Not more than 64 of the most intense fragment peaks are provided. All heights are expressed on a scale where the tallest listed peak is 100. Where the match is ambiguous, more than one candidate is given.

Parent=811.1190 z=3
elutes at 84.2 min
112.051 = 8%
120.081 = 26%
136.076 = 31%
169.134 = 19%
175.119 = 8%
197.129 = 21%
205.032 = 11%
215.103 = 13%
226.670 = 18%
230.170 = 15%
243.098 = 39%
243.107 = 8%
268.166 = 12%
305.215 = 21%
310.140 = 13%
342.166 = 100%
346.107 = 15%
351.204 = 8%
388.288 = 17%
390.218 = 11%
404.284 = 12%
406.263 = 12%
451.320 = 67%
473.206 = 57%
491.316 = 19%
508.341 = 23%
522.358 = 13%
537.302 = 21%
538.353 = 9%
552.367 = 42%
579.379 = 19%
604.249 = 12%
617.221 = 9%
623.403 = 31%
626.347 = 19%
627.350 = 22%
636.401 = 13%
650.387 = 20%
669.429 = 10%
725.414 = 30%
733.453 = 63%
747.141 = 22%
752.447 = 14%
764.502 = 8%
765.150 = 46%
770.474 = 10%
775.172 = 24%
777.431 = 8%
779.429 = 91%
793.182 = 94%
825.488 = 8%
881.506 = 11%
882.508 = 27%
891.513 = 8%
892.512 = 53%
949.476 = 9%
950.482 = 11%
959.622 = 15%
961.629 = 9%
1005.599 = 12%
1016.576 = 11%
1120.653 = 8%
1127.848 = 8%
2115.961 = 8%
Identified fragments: y1 +K(tmtpro) at 451.32, y2 +T at 552.37, y3 +A at 623.40, y4 +E at 752.45, b1 +(tmtpro)-T at 406.26, b2 +M at 537.30, b3 +L at 650.39, b4 +E at 779.43, b5 +L at 892.51, b6 +L at 1005.60, y5-H2O at 881.51, immonium F at 120.08, whole tag at 305.22
Hits:
1) (tmtpro)-TMLELLNQLDGFEATK(tmtpro) (0.99)
PTMs: a TMTpro tag on the N-terminus and a TMTpro tag on K16 | Chemical formula: C96[13C]14H181N21[15N]4O33S | Calculated monoisotopic mass: 2430.3325 Da | Intensity explained: 29% | Bond coverage: 10 of 15 | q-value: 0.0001 | Protein: 26S proteasome regulatory subunit 8 (PSMC5, P62195) | Residues: 272-287 | Taxon: Homo sapiens | Observed mass: 2430.335 Da | Order not shown by the fragments: N7-F12

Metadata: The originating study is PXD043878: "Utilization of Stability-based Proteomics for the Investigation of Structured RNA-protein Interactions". The origin of the sample is Homo sapiens. Sample details: strain: LNCaP; material: nuclear lysate. For digestion, trypsin was used. Data were collected with HCD fragmentation on Orbitrap Exploris 480.